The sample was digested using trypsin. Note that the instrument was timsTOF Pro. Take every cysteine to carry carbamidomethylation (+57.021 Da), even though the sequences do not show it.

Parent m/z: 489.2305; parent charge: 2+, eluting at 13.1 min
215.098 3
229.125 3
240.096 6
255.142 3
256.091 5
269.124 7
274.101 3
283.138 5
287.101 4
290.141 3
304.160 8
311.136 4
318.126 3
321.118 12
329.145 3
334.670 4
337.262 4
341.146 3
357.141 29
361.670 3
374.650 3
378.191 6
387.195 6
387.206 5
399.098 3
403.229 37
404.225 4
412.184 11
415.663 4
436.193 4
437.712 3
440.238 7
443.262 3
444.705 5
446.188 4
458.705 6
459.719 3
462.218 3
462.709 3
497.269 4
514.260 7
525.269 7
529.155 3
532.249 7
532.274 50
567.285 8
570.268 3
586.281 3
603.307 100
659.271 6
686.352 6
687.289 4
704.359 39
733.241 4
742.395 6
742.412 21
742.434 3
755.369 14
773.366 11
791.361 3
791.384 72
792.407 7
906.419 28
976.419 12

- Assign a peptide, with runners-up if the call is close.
  ADSTAEVER (0.99)

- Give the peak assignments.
  * 304.160 = y2
* 403.229 = y3
* 532.274 = y4
* 603.307 = y5
* 704.359 = y6
* 791.384 = y7
* 906.419 = y8
* 274.101 = b3
* 446.188 = b5
* 514.260 = y4-H2O
* 586.281 = y5-NH3
* 686.352 = y6-H2O
* 773.366 = y7-H2O
* 387.195 = y7-H2O²⁺
* 444.705 = y8-H2O²⁺
* 256.091 = b3-H2O
* 357.141 = b4-H2O

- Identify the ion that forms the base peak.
  That's y5 at m/z 603.307, in other words the last 5 residues (AEVER), charge 1+.

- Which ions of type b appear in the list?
  b3 and b5.